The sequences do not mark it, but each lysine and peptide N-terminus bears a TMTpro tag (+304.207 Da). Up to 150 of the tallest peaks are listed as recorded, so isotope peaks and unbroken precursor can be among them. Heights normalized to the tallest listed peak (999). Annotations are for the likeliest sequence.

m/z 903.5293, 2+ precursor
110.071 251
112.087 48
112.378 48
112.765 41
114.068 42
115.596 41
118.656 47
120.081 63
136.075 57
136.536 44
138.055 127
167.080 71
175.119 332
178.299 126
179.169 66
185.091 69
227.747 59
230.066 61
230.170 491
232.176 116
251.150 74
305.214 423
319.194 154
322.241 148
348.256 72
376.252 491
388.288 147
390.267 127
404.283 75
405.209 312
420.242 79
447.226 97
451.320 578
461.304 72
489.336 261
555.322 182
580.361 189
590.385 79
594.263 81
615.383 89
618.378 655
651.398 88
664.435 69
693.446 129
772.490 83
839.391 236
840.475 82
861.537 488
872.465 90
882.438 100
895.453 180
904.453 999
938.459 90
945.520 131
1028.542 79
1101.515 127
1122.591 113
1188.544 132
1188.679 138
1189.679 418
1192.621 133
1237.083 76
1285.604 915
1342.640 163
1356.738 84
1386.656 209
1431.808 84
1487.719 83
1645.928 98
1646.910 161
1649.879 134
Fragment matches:
  451.32 y1
  580.36 y2
  693.45 y3
  861.54 y5
  1188.68 y8
  376.25 b1
  489.34 b2
  618.38 b3
  945.52 b6
  348.26 a1
  590.39 a3
  305.21 intact tag
Putative peptide: ALEPTEPALEK
Match confidence: 0.99
Modified residues: only the fixed ones
Molecular formula: C69[13C]14H138N14[15N]4O25
Calculated mass: 1805.0432 Da
Mass error: +0.5 ppm
Bond coverage: 7 of 10
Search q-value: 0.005
Protein's organism: Mus musculus
Order not shown by the fragments: P4-E6, P7-A8

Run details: Sample from Mus musculus. The sample: strain: C57BL/6J; genotype: wild type; mixed in run: ages 6, 15, 24 and 30 months. Enzyme used for proteolysis: trypsin. The mass spectrometer used for acquisition was Orbitrap Fusion Lumos.